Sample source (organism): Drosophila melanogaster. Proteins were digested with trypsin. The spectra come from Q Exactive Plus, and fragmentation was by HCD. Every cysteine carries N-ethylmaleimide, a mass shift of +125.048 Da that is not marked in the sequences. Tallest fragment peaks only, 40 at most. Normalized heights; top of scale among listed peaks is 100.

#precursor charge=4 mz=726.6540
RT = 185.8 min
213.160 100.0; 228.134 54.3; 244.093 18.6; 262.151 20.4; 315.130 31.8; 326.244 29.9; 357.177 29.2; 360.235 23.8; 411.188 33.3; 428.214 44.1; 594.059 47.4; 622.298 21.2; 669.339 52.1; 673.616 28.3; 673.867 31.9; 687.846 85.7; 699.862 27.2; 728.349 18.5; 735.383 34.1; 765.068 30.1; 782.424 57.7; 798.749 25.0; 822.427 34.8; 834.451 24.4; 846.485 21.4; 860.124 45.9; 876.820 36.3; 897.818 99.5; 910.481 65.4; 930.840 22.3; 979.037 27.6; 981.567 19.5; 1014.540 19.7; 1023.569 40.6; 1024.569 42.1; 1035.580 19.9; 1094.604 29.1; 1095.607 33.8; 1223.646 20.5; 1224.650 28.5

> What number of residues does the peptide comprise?
Peptide length = 25 residues.

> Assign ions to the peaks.
y3 +KGR: 360.235
y5 +M[Oxidation]D: 622.298
y6 +I: 735.383
y7 +V: 834.451
y12 2+: 699.862
y17 2+: 1014.540
y19 3+ +HQ: 765.068
y20 3+ +T: 798.749
y21 3+ +A: 822.427
y22 3+ +L: 860.124
y23 3+ +I: 897.818
y23 4+: 673.616
y24 3+ +V: 930.840
b2 +IV: 213.160
b3 +I: 326.244
b17 2+: 979.037
b18 2+ +I: 1035.580
DQ internal: 244.093
ADQ internal: 315.130
DQI internal: 357.177
ADQI internal: 428.214
y23 4+ M+1: 673.867

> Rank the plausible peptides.
IVILATHQLQFLQHADQIVIM[Oxidation]DKGR
P(correct): 99%